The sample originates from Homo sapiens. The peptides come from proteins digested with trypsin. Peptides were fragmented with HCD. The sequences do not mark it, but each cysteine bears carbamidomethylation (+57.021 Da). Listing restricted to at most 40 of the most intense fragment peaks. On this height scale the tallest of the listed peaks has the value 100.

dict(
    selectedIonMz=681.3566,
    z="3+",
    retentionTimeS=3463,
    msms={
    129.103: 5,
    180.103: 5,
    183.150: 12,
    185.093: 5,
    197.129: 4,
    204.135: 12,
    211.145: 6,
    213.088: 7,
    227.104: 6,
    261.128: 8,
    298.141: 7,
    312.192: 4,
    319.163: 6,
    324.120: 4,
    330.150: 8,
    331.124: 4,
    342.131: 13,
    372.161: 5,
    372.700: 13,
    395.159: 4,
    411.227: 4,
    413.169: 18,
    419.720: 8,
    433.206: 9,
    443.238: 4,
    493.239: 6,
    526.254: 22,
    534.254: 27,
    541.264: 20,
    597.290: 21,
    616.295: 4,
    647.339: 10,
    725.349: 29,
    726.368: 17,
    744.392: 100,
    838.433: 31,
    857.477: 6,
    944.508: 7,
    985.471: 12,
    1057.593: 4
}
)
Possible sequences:
* DPEALAQLM[Oxidation]LSIPLTNDGK - confident, 99%
Calculated monoisotopic mass: 2041.0402 Da; Error: +3.8 ppm; Protein match: DCC-interacting protein 13-beta (APPL2, Q8NEU8); Residues: 621-639; Taxon: Homo sapiens; Precursor neutral mass: 2041.048 Da; Residues the ladder does not order: D1-P2, G18-K19
Assigned peaks: 129.103 = y1-H2O, 183.150 = internal-IP-CO, 185.093 = a2, 204.135 = y2, 211.145 = internal-IP, 213.088 = b2, 227.104 = internal-PE, 261.128 = internal-LM[Oxidation], 298.141 = internal-PEA, 312.192 = internal-PLT, 319.163 = y3, 324.120 = b3-H2O, 331.124 = internal-TND, 342.131 = b3, 372.700 = y7++, 395.159 = b4-H2O, 411.227 = internal-PEAL, 413.169 = b4, 433.206 = y4, 526.254 = b5, 534.254 = y5, 541.264 = internal-PLTND, 597.290 = b6, 647.339 = y6, 725.349 = b7, 744.392 = y7, 838.433 = b8, 857.477 = y8, 944.508 = y9, 985.471 = b9, 1057.593 = y10